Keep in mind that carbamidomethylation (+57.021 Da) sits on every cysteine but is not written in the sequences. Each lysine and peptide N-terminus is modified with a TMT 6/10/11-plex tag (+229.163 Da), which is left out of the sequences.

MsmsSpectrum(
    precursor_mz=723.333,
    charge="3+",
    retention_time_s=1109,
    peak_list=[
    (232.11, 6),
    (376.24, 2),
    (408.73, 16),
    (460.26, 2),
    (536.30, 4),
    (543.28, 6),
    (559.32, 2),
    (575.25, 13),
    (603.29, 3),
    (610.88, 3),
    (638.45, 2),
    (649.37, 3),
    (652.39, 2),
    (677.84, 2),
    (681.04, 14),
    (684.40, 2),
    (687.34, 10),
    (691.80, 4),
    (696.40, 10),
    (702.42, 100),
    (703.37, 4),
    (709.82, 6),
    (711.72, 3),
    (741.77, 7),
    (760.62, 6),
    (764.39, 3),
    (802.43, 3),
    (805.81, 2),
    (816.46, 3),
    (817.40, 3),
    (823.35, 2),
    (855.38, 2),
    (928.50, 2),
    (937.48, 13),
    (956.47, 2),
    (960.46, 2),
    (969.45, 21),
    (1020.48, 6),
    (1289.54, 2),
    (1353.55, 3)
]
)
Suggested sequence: EETN(+0.98)HSEM(+15.99)AEDLCK, 40%
Observed mass: 2166.977 Da
Annotated peaks: 376.24: y1, 536.30: y2, 649.37: y3, 764.39: y4, 928.50: b6, 638.45: b9(2+), 702.42: b10(2+), 760.62: b11(2+), 687.34: b4-NH3, 460.26: a2

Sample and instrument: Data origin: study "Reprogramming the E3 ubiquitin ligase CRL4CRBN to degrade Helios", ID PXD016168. The material is from Homo sapiens. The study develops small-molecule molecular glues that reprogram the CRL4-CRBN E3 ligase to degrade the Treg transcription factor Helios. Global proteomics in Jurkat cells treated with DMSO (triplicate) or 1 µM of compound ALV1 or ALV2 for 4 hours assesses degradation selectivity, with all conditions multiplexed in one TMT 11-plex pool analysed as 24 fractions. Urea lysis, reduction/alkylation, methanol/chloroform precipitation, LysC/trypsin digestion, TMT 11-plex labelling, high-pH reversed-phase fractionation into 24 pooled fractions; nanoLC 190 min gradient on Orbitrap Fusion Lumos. Sample conditions: run type: fraction series; strain: Jurkat; material: cells; health: T-cell acute lymphoblastic leukemia cell line; time: 4 hours; tmt channels: vehicle (DMSO) x3, ALV1 1 µM, ALV2 1 µM; fraction: 1. The digest was prepared with trypsin. Fragment spectra were generated by CID and measured on Orbitrap Fusion Lumos. Expect fragment mass errors of up to 0.5 m/z.